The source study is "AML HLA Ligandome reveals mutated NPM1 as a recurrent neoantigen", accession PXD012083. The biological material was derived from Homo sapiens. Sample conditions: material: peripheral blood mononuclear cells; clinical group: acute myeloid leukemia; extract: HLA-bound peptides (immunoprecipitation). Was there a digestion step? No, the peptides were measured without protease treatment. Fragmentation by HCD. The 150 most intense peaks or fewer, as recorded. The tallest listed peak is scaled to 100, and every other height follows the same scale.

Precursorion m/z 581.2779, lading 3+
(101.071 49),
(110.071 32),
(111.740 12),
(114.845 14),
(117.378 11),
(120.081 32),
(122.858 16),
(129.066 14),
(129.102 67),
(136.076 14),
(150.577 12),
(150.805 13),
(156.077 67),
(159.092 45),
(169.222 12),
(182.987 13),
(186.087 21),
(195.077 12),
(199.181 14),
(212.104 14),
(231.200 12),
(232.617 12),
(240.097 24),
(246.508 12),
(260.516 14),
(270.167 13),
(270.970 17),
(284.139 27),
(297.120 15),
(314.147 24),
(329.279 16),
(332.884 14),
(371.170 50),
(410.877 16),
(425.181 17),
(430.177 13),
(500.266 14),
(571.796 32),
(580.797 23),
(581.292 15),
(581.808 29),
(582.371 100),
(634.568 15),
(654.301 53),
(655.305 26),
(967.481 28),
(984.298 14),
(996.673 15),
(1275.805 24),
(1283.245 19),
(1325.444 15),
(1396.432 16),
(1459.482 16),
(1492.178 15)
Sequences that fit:
1) QQGQFWGQKPWSQH | 0.90
Calculated mass: 1740.8121 Da; Precursor mass error: -0.1 ppm; Intensity explained: 42%; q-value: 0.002; Protein match: Heterogeneous nuclear ribonucleoprotein U (HNRNPU, Q00839); Organism: Homo sapiens; Residues whose order the peaks leave open: Q1-G3, Q4-W6, G7-K9, P10-W11
Labelled peaks: 156.077 is y1+ | 654.301 is y5+ | 371.170 is y3+ | 101.071 is a1+ | 159.092 is Imm-W | 110.071 is Imm-H | 120.081 is Imm-F | 967.481 is y8+ | 284.139 is y2+ | 655.305 is y5+ isotope | 314.147 is b3+ | 240.097 is b2-NH3+ | 186.087 is y3++ | 425.181 is b4-NH3+ | 297.120 is b3-NH3+ | 500.266 is internal WGQK